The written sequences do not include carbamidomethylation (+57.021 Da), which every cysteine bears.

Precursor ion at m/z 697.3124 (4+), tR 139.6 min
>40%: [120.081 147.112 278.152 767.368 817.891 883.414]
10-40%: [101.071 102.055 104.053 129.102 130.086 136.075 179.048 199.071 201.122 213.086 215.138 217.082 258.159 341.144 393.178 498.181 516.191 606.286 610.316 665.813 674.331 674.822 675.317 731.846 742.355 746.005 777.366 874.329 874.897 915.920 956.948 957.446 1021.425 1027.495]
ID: ESSETPDQFMTADETRNLQNVDMK (90%)
Chemical formula: C113H180N32O46S2
Theoretical neutral mass: 2785.2171 Da
Explained intensity: 79%
Measured neutral mass: 2785.220 Da
Peaks accounted for: 120.081 [imm F], 817.891 [y14^2], 278.152 [y2], 883.414 [y15^2], 147.112 [y1], 767.368 [y13^2], 213.086 [int(PD)], 341.144 [int(PDQ)], 129.102 [y1-H2O], 731.846 [y12^2], 104.053 [imm M], 957.446 [y16^2 iso1], 516.191 [b5-H2O], 217.082 [b2], 199.071 [b2-H2O], 874.329 [b8], 102.055 [a1], 956.948 [y16^2], 101.071 [imm Q], 665.813 [y11-NH3^2], 130.086 [y1-NH3], 1021.425 [b9], 874.897 [y15-NH3^2], 606.286 [y5], 393.178 [y3], 674.331 [y11^2]

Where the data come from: Sample species: Homo sapiens. Recorded for this sample: material: colorectal tissue, microdissected cells (FFPE); clinical group: normal mucosa. Proteins were subjected to digestion with trypsin. The technique used to fragment the peptides was HCD.